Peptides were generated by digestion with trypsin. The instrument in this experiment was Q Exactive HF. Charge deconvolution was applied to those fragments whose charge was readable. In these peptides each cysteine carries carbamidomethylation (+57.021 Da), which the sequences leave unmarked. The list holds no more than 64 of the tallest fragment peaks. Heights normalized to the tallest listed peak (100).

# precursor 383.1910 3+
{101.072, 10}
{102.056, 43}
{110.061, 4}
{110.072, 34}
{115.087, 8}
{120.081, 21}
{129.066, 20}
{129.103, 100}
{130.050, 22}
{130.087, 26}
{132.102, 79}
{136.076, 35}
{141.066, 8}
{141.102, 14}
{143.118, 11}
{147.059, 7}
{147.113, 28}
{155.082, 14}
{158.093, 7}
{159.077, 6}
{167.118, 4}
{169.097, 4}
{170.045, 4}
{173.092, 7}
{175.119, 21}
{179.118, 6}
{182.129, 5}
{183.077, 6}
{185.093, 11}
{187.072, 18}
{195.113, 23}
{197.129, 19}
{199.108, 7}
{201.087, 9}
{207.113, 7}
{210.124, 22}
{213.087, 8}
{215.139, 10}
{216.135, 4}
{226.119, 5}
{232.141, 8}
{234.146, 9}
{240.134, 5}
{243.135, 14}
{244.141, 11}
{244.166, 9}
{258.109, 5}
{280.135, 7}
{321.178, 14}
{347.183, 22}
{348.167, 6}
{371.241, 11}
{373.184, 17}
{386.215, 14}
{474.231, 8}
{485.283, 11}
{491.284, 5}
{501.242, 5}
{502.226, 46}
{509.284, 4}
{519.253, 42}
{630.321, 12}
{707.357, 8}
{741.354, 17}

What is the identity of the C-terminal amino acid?
L/I, that is, leucine or isoleucine.

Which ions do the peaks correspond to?
102.06 is imm. E; 132.10 is y1; 243.14 is y2-H2O; 244.14 is b2; 373.18 is b3; 474.23 is a4; 502.23 is b4; 630.32 is b5; 741.35 is b6-H2O

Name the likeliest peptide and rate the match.
RSEEKEAGEI, 0.99